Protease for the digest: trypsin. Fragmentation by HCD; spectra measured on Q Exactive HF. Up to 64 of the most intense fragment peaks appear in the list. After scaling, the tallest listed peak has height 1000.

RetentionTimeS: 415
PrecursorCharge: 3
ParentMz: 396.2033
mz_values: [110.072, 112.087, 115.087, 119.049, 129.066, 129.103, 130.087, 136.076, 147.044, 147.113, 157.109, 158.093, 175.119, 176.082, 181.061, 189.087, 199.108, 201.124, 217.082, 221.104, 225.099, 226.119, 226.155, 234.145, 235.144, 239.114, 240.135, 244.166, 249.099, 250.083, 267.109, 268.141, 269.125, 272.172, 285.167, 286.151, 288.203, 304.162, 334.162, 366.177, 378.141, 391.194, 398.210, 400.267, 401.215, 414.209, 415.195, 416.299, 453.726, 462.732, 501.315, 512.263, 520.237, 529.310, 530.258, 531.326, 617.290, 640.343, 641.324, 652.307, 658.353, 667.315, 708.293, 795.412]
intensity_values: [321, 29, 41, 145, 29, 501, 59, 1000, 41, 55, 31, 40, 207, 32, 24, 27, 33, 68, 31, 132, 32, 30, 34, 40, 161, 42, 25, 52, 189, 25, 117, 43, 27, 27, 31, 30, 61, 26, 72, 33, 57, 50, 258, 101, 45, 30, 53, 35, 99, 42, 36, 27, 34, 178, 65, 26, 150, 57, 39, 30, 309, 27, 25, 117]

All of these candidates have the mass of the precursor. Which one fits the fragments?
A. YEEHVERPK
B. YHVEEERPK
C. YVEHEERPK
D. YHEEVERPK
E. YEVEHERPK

Candidate C.

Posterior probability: 0.99
Identified fragments:
* 147.113 = y1
* 244.166 = y2
* 400.267 = y3
* 529.310 = y4
* 658.353 = y5
* 795.412 = y6
* 398.210 = y6^2
* 462.732 = y7^2
* 512.263 = y8^2
* 129.103 = y1-H2O
* 130.087 = y1-NH3
* 226.155 = y2-H2O
* 640.343 = y5-H2O
* 641.324 = y5-NH3
* 453.726 = y7-H2O^2
* 235.144 = a2
* 239.114 = EH-CO internal
* 249.099 = EH-H2O internal
* 267.109 = EH internal
* 268.141 = ER-H2O internal
* 286.151 = ER internal
* 366.177 = VEH internal
* 415.195 = EER internal
* 110.072 = immonium H
* 112.087 = immonium R-NH3
* 136.076 = immonium Y